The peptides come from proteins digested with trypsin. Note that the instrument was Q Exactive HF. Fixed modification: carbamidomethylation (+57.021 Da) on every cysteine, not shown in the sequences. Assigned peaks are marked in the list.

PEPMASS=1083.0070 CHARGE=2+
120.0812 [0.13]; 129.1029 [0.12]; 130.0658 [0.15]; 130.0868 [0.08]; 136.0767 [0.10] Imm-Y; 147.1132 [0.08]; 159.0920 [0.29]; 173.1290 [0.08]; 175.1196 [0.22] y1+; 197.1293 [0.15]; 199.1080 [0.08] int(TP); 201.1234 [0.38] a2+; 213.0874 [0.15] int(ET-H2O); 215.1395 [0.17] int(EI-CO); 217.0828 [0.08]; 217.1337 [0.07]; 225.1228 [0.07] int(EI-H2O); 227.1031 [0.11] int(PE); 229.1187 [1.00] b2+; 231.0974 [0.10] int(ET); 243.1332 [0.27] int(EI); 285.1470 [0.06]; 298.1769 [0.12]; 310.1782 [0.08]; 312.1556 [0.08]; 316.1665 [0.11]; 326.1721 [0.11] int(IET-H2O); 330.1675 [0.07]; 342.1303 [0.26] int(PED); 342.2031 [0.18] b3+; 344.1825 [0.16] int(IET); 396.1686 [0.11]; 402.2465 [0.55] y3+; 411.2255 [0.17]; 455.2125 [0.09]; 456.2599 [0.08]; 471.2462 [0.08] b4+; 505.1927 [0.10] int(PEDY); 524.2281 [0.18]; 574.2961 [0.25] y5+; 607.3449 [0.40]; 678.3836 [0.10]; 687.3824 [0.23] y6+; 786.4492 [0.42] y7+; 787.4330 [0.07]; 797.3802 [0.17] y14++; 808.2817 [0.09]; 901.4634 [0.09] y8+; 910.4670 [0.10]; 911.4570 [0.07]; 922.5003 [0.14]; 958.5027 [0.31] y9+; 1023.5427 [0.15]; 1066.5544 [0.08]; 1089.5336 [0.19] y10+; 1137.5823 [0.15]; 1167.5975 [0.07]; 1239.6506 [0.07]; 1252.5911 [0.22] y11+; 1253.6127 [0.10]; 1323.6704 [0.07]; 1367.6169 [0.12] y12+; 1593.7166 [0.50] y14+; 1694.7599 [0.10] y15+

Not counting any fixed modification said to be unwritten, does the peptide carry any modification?
None to report.

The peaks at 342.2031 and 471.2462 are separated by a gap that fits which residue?
The distance between the peaks is 129.0431, which fits the residue mass of glutamate (E), 129.0426.

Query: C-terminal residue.
The residue is arginine (R).

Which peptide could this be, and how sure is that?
{"VEIETPEDYMGDVIGDLNR": "99%"}
Probable co-eluting peptide: VEARPEDIINWTDGQALVATGSPFAPVTYK/3 at m/z 1082.55, with 147.1132 [y1+]; 310.1782 [y2+]; 411.2255 [y3+]; 456.2599 [b4+]; 607.3449 [y5+]; 678.3836 [y6+]; 910.4670 [b8+]; 922.5003 [y8+]; 1023.5427 [b9+]; 1066.5544 [y10+]; 1323.6704 [b11+]